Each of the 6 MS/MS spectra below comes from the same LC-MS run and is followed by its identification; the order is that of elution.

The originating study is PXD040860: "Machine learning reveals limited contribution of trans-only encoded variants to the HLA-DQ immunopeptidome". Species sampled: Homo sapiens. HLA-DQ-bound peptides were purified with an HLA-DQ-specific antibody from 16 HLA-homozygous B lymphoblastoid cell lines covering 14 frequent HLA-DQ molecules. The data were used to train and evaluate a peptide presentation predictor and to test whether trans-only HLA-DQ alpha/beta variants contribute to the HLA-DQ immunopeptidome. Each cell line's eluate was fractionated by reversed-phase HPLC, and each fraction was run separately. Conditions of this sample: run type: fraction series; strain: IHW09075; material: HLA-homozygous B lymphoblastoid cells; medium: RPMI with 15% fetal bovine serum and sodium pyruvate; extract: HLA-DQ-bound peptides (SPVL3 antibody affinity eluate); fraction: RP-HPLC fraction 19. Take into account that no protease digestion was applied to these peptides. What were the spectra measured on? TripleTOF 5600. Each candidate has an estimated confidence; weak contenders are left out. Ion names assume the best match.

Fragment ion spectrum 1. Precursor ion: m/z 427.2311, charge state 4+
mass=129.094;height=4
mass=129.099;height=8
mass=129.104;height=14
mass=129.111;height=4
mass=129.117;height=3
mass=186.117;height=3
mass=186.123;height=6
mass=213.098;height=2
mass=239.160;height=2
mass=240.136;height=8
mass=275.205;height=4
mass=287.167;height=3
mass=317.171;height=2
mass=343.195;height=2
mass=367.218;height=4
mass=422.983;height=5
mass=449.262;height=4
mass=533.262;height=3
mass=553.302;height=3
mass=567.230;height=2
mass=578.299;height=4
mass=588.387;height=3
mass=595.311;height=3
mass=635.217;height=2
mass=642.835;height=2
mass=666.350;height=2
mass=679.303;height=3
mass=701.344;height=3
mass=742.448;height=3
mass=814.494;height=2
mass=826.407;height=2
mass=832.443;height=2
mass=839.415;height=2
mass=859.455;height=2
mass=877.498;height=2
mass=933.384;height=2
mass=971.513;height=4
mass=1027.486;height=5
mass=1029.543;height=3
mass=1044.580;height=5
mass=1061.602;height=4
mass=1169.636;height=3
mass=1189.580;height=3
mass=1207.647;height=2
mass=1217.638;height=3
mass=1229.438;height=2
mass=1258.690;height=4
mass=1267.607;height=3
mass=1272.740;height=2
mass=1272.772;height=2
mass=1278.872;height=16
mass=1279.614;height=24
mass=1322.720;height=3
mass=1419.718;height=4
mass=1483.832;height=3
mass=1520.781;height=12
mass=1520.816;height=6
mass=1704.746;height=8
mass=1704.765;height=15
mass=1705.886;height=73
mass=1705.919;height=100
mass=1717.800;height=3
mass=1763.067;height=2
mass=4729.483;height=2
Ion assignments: 275.205: y2 | 588.387: y5 | 877.498: y8 | 1207.647: y11 | 1322.720: y12 | 1419.718: y13 | 1520.781: y14 | 186.123: b2 | 287.167: b3 | 701.344: b7 | 971.513: b10 | 1189.580: b12 | 595.311: b12^2+ | 129.104: y1-H2O | 742.448: y7-CH4SO | 859.455: y8-H2O | 1258.690: y12-CH4SO | 642.835: b13-H2O^2+ | 422.983: prec-NH3^4+ | 1705.919: prec
Candidate: GKTPDAMKAAM[Oxidation]ALEKK
Match probability: 0.90

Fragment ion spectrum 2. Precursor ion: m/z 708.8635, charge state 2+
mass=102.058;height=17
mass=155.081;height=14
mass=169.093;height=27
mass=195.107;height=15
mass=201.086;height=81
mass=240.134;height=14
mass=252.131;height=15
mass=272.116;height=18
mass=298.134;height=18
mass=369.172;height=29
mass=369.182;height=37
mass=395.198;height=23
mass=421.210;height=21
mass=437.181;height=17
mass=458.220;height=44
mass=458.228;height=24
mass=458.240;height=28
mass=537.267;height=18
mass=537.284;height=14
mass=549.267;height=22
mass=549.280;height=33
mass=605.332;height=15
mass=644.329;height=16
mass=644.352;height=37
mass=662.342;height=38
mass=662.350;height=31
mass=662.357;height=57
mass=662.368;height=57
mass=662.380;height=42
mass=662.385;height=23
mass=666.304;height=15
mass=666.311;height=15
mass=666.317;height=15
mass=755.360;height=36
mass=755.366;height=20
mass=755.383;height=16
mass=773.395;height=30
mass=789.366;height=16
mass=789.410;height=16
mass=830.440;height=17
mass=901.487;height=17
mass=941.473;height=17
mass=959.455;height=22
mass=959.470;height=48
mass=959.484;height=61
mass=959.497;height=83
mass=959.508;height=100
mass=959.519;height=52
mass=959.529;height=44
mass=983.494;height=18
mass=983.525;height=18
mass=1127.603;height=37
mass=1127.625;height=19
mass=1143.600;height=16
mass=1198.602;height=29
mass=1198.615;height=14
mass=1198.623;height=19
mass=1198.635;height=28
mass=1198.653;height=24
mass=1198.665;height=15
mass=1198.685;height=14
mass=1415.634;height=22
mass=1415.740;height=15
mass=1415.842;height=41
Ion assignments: 458.228: y5 | 755.360: y8 | 155.081: b2 | 252.131: b3 | 549.267: b6 | 662.350: b7 | 830.440: b9 | 959.484: b10 | 1198.615: b13 | 201.086: y2-H2O | 644.329: b7-H2O | 941.473: b10-H2O | 240.134: int(PAA) | 369.182: int(AEPA) | 395.198: int(PPEA) | 421.210: int(PPPE) | 537.267: int(PAEPAA) | 605.332: int(PPPEAL) | 102.058: immonium E
Candidate: GPPPEALPAEPAAEA
Match probability: 0.99

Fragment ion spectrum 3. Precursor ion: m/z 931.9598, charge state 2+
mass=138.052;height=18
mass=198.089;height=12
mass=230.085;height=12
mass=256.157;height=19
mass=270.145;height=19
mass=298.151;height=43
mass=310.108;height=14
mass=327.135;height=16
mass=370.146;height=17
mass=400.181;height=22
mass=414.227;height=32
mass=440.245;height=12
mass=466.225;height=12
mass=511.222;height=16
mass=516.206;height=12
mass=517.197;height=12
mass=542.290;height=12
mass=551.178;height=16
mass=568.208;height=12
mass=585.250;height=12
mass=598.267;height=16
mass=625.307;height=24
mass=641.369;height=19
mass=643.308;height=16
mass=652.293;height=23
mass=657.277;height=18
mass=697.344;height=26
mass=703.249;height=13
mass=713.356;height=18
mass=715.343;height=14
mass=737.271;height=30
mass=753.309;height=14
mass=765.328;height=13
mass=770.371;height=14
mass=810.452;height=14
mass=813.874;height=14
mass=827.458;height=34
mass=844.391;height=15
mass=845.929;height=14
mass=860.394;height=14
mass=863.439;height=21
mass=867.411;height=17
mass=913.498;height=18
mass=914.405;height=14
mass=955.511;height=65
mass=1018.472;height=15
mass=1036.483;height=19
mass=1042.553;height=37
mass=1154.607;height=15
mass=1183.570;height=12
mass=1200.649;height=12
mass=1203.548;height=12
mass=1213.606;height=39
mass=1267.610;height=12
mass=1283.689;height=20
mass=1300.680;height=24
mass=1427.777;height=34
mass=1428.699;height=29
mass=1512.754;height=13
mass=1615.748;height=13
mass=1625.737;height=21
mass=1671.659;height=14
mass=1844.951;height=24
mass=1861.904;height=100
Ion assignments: 1036.483: y10 | 643.308: b5 | 827.458: b7 | 955.511: b8 | 1042.553: b9 | 1213.606: b11 | 1300.680: b12 | 1428.699: b13 | 1018.472: y10-H2O | 1203.548: y12-NH3 | 298.151: b2-NH3 | 625.307: b5-H2O | 697.344: b6-NH3 | 810.452: b7-NH3 | 770.371: b14-H2O^2+ | 813.874: b15-H2O^2+ | 863.439: b16-H2O^2+
Candidate: WKVDNALQSGNSQESVT
Match probability: 0.90

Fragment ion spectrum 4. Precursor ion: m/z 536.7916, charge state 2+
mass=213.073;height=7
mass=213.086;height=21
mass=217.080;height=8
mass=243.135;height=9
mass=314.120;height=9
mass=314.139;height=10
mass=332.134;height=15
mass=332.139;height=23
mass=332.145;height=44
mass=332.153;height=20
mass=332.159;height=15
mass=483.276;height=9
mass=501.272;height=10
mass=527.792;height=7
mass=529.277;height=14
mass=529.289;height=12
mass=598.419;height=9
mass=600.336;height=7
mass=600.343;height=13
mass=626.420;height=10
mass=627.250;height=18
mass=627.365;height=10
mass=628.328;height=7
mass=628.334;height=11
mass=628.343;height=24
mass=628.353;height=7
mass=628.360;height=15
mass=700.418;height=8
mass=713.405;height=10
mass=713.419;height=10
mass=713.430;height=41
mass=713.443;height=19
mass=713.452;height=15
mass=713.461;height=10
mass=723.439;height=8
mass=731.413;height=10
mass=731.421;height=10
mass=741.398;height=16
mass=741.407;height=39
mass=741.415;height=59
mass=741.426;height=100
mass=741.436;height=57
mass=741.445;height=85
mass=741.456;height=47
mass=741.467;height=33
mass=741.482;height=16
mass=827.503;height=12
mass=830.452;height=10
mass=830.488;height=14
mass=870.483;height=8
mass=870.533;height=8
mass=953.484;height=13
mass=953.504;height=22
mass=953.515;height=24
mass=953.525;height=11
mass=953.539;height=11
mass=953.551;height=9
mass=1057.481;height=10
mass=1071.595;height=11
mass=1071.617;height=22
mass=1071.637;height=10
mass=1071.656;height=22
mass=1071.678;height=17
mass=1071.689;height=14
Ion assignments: 332.145: y3 | 529.277: b5 | 628.343: b6 | 741.426: b7 | 953.504: b9 | 217.080: y2-H2O | 314.139: y3-H2O | 501.272: a5 | 600.343: a6 | 713.430: a7
Candidate: DSGIRVIPDT
Match probability: 0.99

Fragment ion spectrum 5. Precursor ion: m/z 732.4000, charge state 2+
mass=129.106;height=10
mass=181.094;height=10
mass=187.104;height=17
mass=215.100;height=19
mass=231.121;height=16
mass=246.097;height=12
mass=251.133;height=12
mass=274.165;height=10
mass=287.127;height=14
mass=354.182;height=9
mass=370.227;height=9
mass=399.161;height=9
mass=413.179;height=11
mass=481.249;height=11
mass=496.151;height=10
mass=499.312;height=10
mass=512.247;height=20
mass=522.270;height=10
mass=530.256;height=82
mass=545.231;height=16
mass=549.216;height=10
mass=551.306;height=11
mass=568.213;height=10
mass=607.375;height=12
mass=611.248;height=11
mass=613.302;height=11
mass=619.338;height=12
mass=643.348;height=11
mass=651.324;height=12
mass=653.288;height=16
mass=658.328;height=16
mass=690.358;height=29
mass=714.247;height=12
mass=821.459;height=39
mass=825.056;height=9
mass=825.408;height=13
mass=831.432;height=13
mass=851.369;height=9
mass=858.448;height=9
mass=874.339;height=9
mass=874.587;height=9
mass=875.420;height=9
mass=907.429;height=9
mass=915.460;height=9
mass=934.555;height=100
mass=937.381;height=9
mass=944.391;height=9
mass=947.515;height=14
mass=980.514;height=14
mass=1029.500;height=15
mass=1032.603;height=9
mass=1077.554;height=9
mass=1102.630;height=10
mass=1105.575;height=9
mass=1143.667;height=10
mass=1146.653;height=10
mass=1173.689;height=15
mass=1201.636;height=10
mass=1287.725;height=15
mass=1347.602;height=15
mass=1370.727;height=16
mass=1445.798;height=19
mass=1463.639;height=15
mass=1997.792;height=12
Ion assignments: 530.256: y6 | 643.348: y7 | 215.100: b2 | 821.459: b7 | 934.555: b8 | 1102.630: b10 | 1173.689: b11 | 1287.725: b12 | 512.247: y6-H2O | 690.358: b6-H2O | 1370.727: b13-H2O | 187.104: a2 | 354.182: int(PAAN)
Candidate: DVLDKHLIPAANTG
Match probability: 0.90

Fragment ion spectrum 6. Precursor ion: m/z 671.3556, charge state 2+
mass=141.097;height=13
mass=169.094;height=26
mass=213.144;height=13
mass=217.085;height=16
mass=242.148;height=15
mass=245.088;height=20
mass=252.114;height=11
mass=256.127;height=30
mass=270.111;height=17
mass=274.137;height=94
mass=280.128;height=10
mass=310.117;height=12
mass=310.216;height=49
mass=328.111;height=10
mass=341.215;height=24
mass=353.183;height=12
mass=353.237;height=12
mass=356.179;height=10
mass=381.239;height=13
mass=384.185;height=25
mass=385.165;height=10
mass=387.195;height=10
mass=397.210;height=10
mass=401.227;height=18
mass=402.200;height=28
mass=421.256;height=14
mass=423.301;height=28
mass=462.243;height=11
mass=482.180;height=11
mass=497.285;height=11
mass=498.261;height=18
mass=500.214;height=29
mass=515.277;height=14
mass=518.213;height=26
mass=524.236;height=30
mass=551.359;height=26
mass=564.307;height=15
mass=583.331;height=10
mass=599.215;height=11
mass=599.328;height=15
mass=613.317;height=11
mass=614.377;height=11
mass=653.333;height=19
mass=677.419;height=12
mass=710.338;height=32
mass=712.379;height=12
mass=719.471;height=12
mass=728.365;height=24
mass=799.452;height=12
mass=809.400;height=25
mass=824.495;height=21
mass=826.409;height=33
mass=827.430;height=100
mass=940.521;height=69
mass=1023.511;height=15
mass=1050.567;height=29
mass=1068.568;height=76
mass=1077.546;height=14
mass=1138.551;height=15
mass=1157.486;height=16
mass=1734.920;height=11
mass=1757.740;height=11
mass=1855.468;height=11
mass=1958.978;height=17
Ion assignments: 274.137: y3 | 402.200: y4 | 515.277: y5 | 614.377: y6 | 824.495: y8 | 518.213: b5 | 728.365: b7 | 827.430: b8 | 940.521: b9 | 1068.568: b10 | 256.127: y3-H2O | 384.185: y4-H2O | 385.165: y4-NH3 | 497.285: y5-H2O | 498.261: y5-NH3 | 1023.511: y10-NH3 | 500.214: b5-H2O | 710.338: b7-H2O | 809.400: b8-H2O | 1050.567: b10-H2O | 217.085: int(TD) | 242.148: int(IQ) | 310.216: int(PIV) | 423.301: int(PIVI) | 551.359: int(PIVIQ)
Candidate: EATDTPIVIQPAS
Match probability: 0.90